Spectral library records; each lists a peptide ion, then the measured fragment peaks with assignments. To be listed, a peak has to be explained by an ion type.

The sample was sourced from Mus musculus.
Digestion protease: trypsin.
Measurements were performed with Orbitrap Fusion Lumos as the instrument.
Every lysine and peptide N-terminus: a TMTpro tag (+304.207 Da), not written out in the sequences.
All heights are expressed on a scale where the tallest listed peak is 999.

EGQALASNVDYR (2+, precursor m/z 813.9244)
136.075 = 36 "immonium Y"
158.092 = 34 "y1-NH3"
175.118 = 122 "y1"
305.214 = 32 "intact tag"
321.155 = 68 "y2-NH3"
338.181 = 999 "y2"
406.261 = 30 "a1"
434.256 = 100 "b1"
619.336 = 66 "b3"
690.371 = 117 "b4"
803.455 = 65 "b5"
874.493 = 46 "b6"
1289.664 = 40 "b10"
Conf.: confident, 99%

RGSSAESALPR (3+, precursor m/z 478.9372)
112.087 = 69 "immonium R-NH3"
158.092 = 131 "y1-NH3"
175.118 = 999 "y1"
255.144 = 436 "y2-NH3"
272.171 = 209 "y2"
305.213 = 139 "intact tag"
456.290 = 74 "y4"
472.934 = 80 "precursor-H2O^3"
490.259 = 187 "b7^2"
501.311 = 62 "b2-NH3"
543.323 = 273 "y5"
672.366 = 106 "y6"
675.374 = 74 "b4-NH3"
743.402 = 101 "y7"
830.432 = 77 "y8"
917.457 = 60 "y9"
974.488 = 224 "y10"
979.510 = 73 "b7"
1022.556 = 137 "a8"
1050.548 = 363 "b8"
Conf.: confident, 99%